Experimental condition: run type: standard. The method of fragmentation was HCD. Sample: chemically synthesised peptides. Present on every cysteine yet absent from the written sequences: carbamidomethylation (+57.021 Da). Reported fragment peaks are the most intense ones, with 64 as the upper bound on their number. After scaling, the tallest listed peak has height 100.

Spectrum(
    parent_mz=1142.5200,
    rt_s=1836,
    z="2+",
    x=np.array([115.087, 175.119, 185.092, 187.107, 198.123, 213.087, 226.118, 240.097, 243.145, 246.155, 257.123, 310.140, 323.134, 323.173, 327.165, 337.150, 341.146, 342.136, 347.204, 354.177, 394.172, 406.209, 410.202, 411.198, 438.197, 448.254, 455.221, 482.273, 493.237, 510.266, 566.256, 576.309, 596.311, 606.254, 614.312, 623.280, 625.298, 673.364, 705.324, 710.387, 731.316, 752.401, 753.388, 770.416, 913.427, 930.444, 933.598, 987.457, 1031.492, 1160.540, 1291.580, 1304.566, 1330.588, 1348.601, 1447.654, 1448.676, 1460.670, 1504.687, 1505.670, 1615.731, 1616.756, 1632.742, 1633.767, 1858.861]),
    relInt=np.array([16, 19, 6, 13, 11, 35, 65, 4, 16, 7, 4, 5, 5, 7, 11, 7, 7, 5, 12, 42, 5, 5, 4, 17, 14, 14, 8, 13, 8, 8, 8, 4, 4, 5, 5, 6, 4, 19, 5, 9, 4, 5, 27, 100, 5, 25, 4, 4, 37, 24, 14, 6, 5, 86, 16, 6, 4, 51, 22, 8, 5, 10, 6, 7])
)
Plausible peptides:
1. DVPDPQQGVGMETCPPQTTAR (confident, 99%)
Calculated monoisotopic mass: 2283.0260 Da
Bond coverage: 15 of 20
Ions assigned:
770.416  y7
1348.601  y12
226.118  int(PQ)
1504.687  y14
354.177  int(PQQ)
1031.492  y9
213.087  int(PD)
753.388  y7-NH3
930.444  y8
1160.540  y10
175.119  y1
673.364  y6
411.198  int(PQQG)
1447.654  y13
1291.580  y11
448.254  y4
438.197  int(PDPQ)
187.107  a2
347.204  y3
198.123  int(PQ-CO)
327.165  int(PQT)
1632.742  y15
1615.731  y15-NH3
510.266  int(PQQGV)
566.256  int(PDPQQ)
323.173  int(PPQ)
341.146  int(DPQ)
246.155  y2
623.280  int(PDPQQG)
185.092  int(PD-CO)
1330.588  y12-H2O
913.427  y8-NH3
752.401  y7-H2O
310.140  int(PDP)
576.309  y5
257.123  int(QQ)